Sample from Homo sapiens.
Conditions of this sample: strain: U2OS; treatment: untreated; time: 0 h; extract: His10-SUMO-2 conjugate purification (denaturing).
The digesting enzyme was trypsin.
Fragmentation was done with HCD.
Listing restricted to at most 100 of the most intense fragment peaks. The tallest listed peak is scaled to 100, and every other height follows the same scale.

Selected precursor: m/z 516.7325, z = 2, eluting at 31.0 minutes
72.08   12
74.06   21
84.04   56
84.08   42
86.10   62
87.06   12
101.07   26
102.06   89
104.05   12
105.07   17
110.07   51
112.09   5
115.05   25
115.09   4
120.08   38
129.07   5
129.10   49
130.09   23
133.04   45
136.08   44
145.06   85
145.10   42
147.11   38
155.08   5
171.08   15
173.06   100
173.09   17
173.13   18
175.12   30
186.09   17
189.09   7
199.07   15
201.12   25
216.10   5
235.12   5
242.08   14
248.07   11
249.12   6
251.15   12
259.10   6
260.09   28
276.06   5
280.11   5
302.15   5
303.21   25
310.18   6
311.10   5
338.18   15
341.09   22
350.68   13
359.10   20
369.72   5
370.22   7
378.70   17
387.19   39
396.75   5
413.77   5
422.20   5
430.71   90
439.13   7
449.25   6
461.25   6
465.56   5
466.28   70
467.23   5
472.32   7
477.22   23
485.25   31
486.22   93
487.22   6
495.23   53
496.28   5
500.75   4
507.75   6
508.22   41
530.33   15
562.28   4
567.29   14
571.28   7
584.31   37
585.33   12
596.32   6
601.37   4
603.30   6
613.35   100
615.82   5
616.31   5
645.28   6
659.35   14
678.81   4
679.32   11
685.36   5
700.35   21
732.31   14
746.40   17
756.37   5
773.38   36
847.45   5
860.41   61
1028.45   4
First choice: [Carbamyl]-ESC[Carbamidomethyl]FYRK (almost certain)
Theoretical neutral mass: 1031.4495 Da | Mass error: +0.9 ppm | Matched intensity: 51% | Protein: Cell division cycle and apoptosis regulator protein 1 (CCAR1, Q8IX12) | Protein positions: 972-978 | Order not shown by the fragments: none
Identified fragments:
- y1, 147.11
- y2, 303.21
- y3, 466.28
- y4, 613.35
- y5, 773.38
- y5++, 387.19
- y6, 860.41
- y6++, 430.71
- b1, 173.06
- b2, 260.09
- y1-H2O, 129.10
- y1-NH3, 130.09
- y3-NH3, 449.25
- y4-NH3, 596.32
- b2-H2O, 242.08
- a1, 145.06
- parent-NH3++, 508.22
- imm E-H2O, 84.04
- imm K-NH3, 84.08
- imm E, 102.06
- imm R-NH3, 112.09
- imm F, 120.08
- imm C(cam), 133.04
- imm Y, 136.08